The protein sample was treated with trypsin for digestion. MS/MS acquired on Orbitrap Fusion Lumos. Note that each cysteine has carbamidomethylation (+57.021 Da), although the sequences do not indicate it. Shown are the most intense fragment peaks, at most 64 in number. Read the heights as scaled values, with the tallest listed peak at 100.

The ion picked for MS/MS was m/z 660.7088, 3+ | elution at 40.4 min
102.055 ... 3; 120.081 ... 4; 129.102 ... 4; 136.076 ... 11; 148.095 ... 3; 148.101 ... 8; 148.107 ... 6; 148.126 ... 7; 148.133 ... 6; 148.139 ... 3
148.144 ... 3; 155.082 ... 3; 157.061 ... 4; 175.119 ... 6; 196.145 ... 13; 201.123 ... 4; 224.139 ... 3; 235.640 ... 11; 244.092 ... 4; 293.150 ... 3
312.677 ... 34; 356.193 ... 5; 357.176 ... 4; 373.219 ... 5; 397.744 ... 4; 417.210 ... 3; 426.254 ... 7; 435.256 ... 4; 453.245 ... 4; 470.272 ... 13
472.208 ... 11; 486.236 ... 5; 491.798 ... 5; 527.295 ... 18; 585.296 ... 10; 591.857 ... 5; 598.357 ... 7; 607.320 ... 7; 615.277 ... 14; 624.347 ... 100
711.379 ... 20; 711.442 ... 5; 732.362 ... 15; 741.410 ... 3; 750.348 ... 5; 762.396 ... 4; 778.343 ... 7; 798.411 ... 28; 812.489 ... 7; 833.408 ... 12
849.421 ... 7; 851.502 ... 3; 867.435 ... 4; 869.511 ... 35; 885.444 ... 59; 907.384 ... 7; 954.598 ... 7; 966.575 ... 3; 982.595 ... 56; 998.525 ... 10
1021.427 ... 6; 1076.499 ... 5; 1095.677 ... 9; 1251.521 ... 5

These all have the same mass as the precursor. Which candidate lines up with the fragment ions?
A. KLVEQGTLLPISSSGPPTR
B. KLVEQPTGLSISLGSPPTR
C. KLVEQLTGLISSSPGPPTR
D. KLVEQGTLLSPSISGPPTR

Choice C (KLVEQLTGLISSSPGPPTR). A count of matched b and y ions gives 11 for A, 7 for B, 21 for C and 11 for D.

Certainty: 99%
Ions assigned: 624.347 y6; 885.444 y9; 982.595 b9; 869.511 b8; 312.677 y6++; 798.411 y8; 711.379 y7; 527.295 y5; 470.272 y4; 235.640 y4++; 998.525 y10; 1095.677 b10; 598.357 b5; 954.598 a9; 426.254 b8-H2O++; 607.320 y6-NH3; 812.489 b7; 175.119 y1; 711.442 b6; 356.193 y7++; 491.798 b9++; 373.219 y3; 591.857 b11++; 867.435 y9-H2O; 201.123 IS internal; 435.256 b8++; 453.245 y4-NH3; 397.744 b7-H2O++; 357.176 VEQ internal; 102.055 imm(E); 155.082 PG internal; 851.502 b8-H2O